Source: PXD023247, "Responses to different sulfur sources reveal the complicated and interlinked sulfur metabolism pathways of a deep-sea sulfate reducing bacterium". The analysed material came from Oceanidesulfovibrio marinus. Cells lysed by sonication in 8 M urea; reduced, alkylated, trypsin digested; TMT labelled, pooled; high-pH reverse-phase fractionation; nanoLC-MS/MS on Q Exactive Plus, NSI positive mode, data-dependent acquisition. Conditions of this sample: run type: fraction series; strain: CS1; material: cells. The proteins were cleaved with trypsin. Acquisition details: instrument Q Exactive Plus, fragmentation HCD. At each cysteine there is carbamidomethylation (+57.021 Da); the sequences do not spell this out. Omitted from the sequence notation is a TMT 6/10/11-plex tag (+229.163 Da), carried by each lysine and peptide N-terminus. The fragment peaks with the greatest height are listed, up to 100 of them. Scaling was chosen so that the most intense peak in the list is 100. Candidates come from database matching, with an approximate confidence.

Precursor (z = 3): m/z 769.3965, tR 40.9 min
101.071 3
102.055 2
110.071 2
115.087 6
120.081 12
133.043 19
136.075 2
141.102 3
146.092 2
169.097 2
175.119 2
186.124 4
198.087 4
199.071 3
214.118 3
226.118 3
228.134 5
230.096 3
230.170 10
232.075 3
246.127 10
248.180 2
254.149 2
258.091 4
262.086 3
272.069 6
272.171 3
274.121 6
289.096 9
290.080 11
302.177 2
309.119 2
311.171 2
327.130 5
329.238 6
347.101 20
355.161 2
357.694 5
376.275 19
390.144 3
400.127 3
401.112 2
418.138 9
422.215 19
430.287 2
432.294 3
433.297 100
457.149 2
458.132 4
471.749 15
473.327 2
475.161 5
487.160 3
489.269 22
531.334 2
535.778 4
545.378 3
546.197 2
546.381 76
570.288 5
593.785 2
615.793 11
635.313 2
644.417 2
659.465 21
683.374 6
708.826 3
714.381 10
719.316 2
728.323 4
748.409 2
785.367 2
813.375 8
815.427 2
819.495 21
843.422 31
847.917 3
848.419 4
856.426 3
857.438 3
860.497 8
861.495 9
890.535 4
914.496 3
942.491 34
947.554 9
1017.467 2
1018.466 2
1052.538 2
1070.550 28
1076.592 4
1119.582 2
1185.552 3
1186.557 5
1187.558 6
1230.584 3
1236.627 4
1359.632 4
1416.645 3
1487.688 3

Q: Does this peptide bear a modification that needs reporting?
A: The answer is no.

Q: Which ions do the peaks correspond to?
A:
ion	m/z
y1 +K	376.275
y2 +G	433.297
y3 +L	546.381
y4 +I	659.465
y5 +C	819.495
y6 +A	890.535
y7 +G	947.554
y8 +E	1076.592
y9 +C	1236.627
b1 +V	329.238
b2 +C	489.269
b4 +PQ	714.381
b5 +E	843.422
b6 +V	942.491
b7 +Q	1070.550
b8 +C	1230.584
b9 +E	1359.632
b10 +G	1416.645
b11 +A	1487.688
b7-H2O	1052.538
a5	815.427
a6	914.496
int. PQ	226.118
int. VQ	228.134
int. CP-CO	230.096
int. AC	232.075
int. CI-CO	246.127
int. CP	258.091
int. CE-CO	262.086
int. CE-H2O	272.069
int. CI	274.121
int. QC	289.096
int. CE	290.080
int. CEG	347.101
int. PQE	355.161
int. QCE-H2O	400.127
int. QCE	418.138
int. QCEG	475.161
imm. Q	101.071
imm. E	102.055
imm. C(cam)	133.043
cleaved tag	230.170

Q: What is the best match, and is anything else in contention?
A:
1. VCPQEVQCEGACILGK | confident, 99%

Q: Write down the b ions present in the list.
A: b1, b2, b4, b5, b6, b7, b8, b9, b10 and b11.

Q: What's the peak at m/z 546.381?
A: The peak at m/z 546.381 comes from y3, that is, the last 3 residues (LGK), charge 1+.

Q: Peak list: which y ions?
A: y1, y2, y3, y4, y5, y6, y7, y8 and y9.